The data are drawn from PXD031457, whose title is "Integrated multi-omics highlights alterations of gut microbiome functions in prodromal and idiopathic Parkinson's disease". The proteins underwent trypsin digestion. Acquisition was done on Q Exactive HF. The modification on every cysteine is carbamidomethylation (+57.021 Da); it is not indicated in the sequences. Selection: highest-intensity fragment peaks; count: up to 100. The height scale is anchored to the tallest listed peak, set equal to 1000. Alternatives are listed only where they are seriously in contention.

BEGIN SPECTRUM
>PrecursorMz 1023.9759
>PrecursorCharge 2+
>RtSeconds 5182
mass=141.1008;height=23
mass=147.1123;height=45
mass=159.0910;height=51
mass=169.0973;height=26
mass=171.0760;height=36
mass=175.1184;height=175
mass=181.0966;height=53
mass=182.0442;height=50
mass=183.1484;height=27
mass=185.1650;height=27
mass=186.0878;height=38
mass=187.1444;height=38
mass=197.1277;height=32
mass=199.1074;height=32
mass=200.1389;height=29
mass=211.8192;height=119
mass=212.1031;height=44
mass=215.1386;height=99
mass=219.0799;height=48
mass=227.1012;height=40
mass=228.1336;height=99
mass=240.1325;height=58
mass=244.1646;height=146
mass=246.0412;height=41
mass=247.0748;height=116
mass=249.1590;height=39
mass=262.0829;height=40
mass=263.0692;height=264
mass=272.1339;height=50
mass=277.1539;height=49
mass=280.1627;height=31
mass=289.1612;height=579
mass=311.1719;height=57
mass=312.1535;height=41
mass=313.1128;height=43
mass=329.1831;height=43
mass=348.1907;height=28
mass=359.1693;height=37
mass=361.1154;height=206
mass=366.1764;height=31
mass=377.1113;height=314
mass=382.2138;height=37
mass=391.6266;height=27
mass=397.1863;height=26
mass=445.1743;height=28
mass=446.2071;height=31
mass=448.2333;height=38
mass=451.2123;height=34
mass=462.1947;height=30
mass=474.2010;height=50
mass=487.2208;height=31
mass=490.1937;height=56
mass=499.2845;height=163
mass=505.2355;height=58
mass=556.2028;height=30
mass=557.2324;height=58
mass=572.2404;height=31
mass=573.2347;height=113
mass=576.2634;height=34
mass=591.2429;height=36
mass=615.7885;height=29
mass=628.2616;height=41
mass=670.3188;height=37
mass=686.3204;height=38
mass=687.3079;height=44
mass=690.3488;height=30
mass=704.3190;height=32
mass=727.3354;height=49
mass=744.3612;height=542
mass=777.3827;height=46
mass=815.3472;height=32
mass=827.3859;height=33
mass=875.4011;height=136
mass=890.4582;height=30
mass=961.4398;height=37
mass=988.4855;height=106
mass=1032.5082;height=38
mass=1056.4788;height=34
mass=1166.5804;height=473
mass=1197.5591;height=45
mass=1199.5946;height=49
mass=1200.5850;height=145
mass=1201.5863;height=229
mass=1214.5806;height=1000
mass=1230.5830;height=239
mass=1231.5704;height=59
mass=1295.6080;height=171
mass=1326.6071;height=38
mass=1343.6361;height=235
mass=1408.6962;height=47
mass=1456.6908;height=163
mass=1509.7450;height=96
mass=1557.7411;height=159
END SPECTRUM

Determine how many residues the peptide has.
It has 18 residues.

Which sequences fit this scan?
  DM[Oxidation]NLTLEPEIMPAATDNR	very high

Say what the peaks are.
{"int PA-CO": 141.1008, "int PA": 169.0973, "y1": 175.1184, "int LT-CO": 187.1444, "int LT-H2O": 197.1277, "int EP-CO": 199.1074, "int NL-CO": 200.1389, "int LT": 215.1386, "int EP": 227.1012, "int NL": 228.1336, "int PAA": 240.1325, "int M[Oxidation]N": 262.0829, "b2": 263.0692, "y2-NH3": 272.1339, "y2": 289.1612, "int NLT-H2O": 311.1719, "b3-CH4SO": 313.1128, "int NLT": 329.1831, "b3": 377.1113, "y4-H2O": 487.2208, "b4": 490.1937, "y4": 505.2355, "b5-H2O": 573.2347, "b5": 591.2429, "b6-H2O": 686.3204, "y7-NH3": 727.3354, "y7": 744.3612, "y8": 875.4011, "y9": 988.4855, "y11-NH3": 1197.5591, "y11": 1214.5806, "y12-NH3": 1326.6071, "y14": 1557.7411}

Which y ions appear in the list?
y1, y2, y4, y7, y8, y9, y11 and y14.

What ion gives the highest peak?
The ion y11 accounts for m/z 1214.5806: the last 11 residues (PEIMPAATDNR), charge 1+.

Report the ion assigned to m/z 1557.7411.
mz=1557.7411; ion=y14; description=the last 14 residues (TLEPEIMPAATDNR), charge 1+